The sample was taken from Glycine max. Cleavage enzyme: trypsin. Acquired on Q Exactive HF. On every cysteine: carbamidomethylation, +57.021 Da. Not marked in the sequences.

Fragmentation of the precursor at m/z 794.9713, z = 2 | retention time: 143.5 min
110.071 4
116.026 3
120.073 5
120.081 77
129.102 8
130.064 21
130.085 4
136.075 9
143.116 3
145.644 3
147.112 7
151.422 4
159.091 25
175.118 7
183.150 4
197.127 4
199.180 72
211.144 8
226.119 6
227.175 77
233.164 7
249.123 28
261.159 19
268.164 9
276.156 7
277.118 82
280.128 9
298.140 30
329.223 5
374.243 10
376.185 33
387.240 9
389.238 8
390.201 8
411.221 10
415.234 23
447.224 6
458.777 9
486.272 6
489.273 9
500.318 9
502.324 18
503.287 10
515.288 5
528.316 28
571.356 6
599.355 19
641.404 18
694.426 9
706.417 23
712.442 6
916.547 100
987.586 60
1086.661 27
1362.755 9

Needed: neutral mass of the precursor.
Computed: 1587.928 Da. Method: (m/z − 1.00728) × 2.

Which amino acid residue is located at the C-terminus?
Lysine (K).

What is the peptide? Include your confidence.
LLFEVAPLGFLIEK
Conf.: high, 99%

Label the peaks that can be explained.
* 916.547 = y8
* 277.118 = internal FE
* 227.175 = b2
* 120.081 = immonium F
* 199.180 = a2
* 987.586 = y9
* 376.185 = internal FEV
* 528.316 = internal PLGFL
* 249.123 = internal FE-CO
* 1086.661 = y10
* 706.417 = y6
* 415.234 = internal PLGF
* 261.159 = internal LF
* 502.324 = y4
* 641.404 = internal PLGFLI
* 374.243 = b3
* 503.287 = b4
* 458.777 = y8^2
* 268.164 = internal VAP
* 489.273 = internal LFEV
* 1362.755 = y12
* 129.102 = y1-H2O
* 390.201 = internal LFE
* 211.144 = internal PL
* 389.238 = y3
* 276.156 = y2
* 233.164 = internal LF-CO
* 147.112 = y1
* 447.224 = internal FEVA
* 183.150 = internal PL-CO
* 130.085 = y1-NH3

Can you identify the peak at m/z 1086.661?
m/z 1086.661: y10, the last 10 residues (VAPLGFLIEK), charge 1+.

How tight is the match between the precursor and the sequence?
Using the theoretical m/z of 794.9711, one obtains an error of +0.3 ppm.

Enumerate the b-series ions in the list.
b2, b3 and b4.

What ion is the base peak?
m/z: 916.547 | Ion: y8 | Description: the last 8 residues (PLGFLIEK), charge 1+